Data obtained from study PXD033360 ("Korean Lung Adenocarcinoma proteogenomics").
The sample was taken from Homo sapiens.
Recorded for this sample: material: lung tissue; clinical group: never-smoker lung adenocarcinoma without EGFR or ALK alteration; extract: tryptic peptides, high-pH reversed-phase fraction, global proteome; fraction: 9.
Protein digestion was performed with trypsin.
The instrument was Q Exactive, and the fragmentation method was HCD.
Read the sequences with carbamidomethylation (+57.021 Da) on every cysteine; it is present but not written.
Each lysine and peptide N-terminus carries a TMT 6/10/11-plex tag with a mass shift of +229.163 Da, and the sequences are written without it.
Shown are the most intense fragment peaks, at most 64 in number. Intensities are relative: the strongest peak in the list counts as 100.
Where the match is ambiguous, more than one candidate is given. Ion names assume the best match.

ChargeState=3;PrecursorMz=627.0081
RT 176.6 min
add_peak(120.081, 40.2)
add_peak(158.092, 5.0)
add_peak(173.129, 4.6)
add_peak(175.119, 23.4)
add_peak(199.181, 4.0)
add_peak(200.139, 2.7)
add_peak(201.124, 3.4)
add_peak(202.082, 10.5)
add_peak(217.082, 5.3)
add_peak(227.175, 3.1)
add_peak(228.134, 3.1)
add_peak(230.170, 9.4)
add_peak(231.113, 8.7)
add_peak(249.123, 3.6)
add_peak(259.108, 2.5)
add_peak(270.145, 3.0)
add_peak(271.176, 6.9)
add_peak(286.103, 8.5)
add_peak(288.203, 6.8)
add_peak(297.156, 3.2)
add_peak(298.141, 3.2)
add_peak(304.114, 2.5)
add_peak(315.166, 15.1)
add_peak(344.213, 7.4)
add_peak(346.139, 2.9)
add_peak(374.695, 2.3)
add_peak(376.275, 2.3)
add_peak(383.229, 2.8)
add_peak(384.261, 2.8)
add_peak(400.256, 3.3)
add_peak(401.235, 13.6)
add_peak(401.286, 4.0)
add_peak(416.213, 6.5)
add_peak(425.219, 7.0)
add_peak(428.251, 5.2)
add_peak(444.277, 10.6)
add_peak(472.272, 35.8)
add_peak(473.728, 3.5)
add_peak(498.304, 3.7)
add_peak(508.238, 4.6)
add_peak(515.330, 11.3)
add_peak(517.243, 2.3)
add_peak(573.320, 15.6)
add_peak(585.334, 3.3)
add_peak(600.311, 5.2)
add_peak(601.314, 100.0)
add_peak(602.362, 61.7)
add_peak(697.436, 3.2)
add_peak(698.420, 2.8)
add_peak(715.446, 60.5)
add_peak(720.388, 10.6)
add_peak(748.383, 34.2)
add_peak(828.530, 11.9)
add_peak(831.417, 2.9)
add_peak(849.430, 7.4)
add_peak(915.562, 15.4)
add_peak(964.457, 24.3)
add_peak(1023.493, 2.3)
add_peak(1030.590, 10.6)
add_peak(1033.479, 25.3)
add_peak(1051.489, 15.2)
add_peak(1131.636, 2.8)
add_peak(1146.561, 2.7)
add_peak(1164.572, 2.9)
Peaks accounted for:
- 120.081: F immonium
- 158.092: y1-NH3
- 173.129: internal SL-CO
- 175.119: y1
- 199.181: internal LI-CO
- 200.139: internal NL-CO
- 201.124: internal SL
- 202.082: internal SN
- 217.082: internal TD
- 227.175: internal LI
- 228.134: internal NL
- 230.170: cleaved tag
- 231.113: internal FT-H2O
- 249.123: internal FT
- 271.176: y2-NH3
- 286.103: internal TDS-H2O
- 288.203: y2
- 297.156: internal ISN-H2O
- 304.114: internal TDS
- 315.166: internal ISN
- 344.213: b1
- 384.261: y3-NH3
- 401.235: b2
- 401.286: y3
- 428.251: internal LISN
- 444.277: a3
- 472.272: b3
- 498.304: y4-NH3
- 515.330: y4
- 573.320: a4
- 585.334: y5-NH3
- 601.314: b4
- 602.362: y5
- 697.436: y6-H2O
- 698.420: y6-NH3
- 715.446: y6
- 720.388: a5
- 748.383: b5
- 828.530: y7
- 831.417: b6-H2O
- 849.430: b6
- 915.562: y8
- 964.457: b7
- 1023.493: a8
- 1030.590: y9
- 1033.479: b8-H2O
- 1051.489: b8
- 1131.636: y10
- 1146.561: b9-H2O
- 1164.572: b9
Plausible peptides:
1. NGAEFTDSLISNLLR (prob. 0.99)
Mods: only the fixed ones | Error: -1.3 ppm | Bonds covered: 14 of 14 | Source protein: ATP-dependent RNA helicase DHX8 (DHX8, Q14562) | Protein's organism: Homo sapiens